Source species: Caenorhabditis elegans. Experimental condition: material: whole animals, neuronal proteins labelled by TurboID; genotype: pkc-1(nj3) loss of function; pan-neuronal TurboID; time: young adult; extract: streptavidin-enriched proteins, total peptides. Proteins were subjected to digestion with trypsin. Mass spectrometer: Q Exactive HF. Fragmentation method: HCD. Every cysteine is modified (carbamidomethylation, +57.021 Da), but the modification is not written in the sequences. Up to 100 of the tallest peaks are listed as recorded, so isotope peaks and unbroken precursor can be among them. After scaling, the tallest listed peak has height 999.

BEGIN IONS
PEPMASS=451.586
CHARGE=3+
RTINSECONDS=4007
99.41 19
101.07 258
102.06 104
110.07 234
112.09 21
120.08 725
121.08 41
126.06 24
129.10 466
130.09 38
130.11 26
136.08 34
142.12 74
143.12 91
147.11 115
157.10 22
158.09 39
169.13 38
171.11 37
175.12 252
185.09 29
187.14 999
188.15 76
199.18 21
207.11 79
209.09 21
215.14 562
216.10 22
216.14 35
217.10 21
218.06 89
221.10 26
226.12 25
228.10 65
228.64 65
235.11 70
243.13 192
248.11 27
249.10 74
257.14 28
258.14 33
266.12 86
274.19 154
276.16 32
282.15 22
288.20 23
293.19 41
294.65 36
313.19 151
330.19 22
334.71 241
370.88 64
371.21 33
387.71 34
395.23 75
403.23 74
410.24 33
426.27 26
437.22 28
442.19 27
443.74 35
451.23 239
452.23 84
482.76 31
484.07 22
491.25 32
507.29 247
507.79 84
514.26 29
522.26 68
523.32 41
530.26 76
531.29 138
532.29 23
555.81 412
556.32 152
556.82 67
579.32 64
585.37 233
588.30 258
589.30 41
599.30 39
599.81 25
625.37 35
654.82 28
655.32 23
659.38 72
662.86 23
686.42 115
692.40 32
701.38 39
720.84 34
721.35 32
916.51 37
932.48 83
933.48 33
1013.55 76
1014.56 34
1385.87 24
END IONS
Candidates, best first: {"IEPPSKLPSQEK": 0.99}
Modified residues: none
Matched intensity: 39%
Backbone bonds with an ion: 8 of 11
Residues the ladder does not order: I1-E2, S5-K6, S9-Q10
Peak identities: 215.14 [a2], 129.10 [y1-18], 555.81 [y10^2], 588.30 [y5], 101.07 [immonium Q], 507.29 [y9^2], 243.13 [b2], 556.32 [y10^2+i], 313.19 [int. PSK], 147.11 [y1], 102.06 [immonium E], 507.79 [y9^2+i], 1013.55 [y9], 556.82 [y10^2+2i], 370.88 [y10^3], 589.30 [y5+i], 523.32 [int. PPSKL], 701.38 [y6], 130.09 [y1-17], 916.51 [y8], 294.65 [y5^2], 216.14 [a2+i], 1014.56 [y9+i], 258.14 [y2-18], 371.21 [y10^3+i], 276.16 [y2], 491.25 [y4], 442.19 [int. PSQE], 130.11 [y1-18+i], 426.27 [int. PSKL], 282.15 [int. PPS]
Likely also present: TIFDQHQGTDKQEVR/4 at m/z 451.23, with 175.12 [y1], 274.19 [y2], 403.23 [y3], 531.29 [y4], 659.38 [y5], 932.48 [y8]